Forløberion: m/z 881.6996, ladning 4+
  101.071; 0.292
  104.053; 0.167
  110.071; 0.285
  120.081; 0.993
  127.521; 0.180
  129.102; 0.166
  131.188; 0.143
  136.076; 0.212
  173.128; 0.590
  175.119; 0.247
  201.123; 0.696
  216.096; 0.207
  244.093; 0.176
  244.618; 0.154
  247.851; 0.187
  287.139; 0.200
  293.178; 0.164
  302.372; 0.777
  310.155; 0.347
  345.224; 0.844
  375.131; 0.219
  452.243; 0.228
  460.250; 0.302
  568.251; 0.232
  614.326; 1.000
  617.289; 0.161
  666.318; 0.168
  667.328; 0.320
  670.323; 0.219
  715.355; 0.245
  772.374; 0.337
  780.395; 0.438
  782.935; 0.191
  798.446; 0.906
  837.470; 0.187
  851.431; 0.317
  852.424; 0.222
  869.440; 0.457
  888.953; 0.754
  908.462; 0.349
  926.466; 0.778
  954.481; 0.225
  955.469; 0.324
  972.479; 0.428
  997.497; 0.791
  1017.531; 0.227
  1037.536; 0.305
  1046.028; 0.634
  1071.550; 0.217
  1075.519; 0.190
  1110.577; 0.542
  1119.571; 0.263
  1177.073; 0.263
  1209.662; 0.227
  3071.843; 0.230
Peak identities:
- 175.119: y1
- 345.224: y3
- 460.250: y4
- 614.326: y6
- 715.355: y7
- 772.374: y8
- 869.440: y9
- 926.466: y10
- 997.497: y11
- 1110.577: y12
- 1209.662: y13
- 888.953: y18++
- 1017.531: y21++
- 1046.028: y22++
- 1119.571: y23++
- 851.431: y26+++
- 201.123: b2
- 972.479: b9
- 1071.550: b10
- 852.424: y9-NH3
- 908.462: y10-H2O
- 1037.536: y22-NH3++
- 670.323: b6-H2O
- 954.481: b9-H2O
- 955.469: b9-NH3
- 173.128: a2
- 216.096: int TN
- 244.093: int DQ
- 375.131: int MDQ
- 568.251: int PDFHA
- 101.071: Q immonium
- 104.053: M immonium
- 110.071: H immonium
- 120.081: F immonium
Proposed peptide: SLMDQLQGVVTNFGSGIPDFHAVLAGPGTPGN[Deamidated]GLR (high, 98%)
Modified residues: deamidation on N32
Elemental formula: C155H243N43O49S
Monoisotopic mass: 3522.7566 Da
Bonds covered: 18 of 34
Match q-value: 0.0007
Protein's organism: Mus musculus
Order taken from the database: S1-L2, M3-V9, T11-N12, S15-I17, P18-A22, P30-G31, G33-L34

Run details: Species listed for the study: Mus musculus and Rattus norvegicus. Sample details: material: brain membrane fraction; treatment: none (input membranes); method: Q Exactive HF-X, HCD top25. Proteins were proteolysed with trypsin. Fragmentation: HCD.